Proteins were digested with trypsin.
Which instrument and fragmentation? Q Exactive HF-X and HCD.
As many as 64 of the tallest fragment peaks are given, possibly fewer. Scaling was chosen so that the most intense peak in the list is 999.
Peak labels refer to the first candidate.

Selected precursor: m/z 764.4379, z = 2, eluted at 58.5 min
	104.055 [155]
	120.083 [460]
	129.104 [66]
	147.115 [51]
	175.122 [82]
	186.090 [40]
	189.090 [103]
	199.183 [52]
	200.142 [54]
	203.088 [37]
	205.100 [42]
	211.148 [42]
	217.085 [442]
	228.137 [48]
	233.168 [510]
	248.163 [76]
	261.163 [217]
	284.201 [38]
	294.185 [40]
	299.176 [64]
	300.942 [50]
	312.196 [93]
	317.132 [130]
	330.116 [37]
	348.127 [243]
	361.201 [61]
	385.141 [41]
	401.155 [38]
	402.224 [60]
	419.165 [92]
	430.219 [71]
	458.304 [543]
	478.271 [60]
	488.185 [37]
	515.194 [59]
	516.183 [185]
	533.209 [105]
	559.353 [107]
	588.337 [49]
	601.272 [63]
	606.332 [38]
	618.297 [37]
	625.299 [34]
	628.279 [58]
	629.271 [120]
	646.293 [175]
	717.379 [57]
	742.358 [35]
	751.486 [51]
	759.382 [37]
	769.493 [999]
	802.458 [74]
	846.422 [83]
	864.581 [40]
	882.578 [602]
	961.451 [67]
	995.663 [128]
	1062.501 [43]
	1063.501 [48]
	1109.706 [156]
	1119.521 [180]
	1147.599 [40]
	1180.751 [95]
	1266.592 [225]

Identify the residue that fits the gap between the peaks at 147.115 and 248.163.
Delta = 101.048; match: threonine (T) (residue mass 101.048).

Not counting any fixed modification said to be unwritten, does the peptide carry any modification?
The answer is no.

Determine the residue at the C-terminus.
K = lysine.

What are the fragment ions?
{"y7": 769.493, "y8": 882.578, "y4": 458.304, "b2": 217.085, "b3": 348.127, "b5-NH3": 516.183, "b6": 646.293, "y10": 1109.706, "Imm-M": 104.055, "MAN internal": 317.132, "y9": 995.663, "b6-NH3": 629.271, "y5": 559.353, "b5": 533.209, "a2": 189.090, "y11": 1180.751, "PLT internal": 312.196, "b4": 419.165, "y2": 248.163, "MANI internal": 430.219, "y1-H2O": 129.104, "ANI internal": 299.176, "b5-H2O": 515.194, "b6-H2O": 628.279, "NI-CO internal": 200.142, "y7-H2O": 751.486, "y1": 147.115, "NI internal": 228.137, "LP internal": 211.148, "PLT-H2O internal": 294.185, "AN internal": 186.090, "b4-H2O": 401.155, "b7": 759.382, "a6": 618.297, "MA internal": 203.088, "b3-H2O": 330.116, "b7-NH3": 742.358}

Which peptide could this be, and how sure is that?
SEMANILPLTPLTK
Assignment confidence: firm
Probable co-eluting peptide: FIFGTDEENLWR/2 at m/z 763.88, with y1 175.122, b2 261.163, y2 361.201, y4 588.337, y5 717.379, y6 846.422, y7 961.451, y8 1062.501, y9 1119.521, y10 1266.592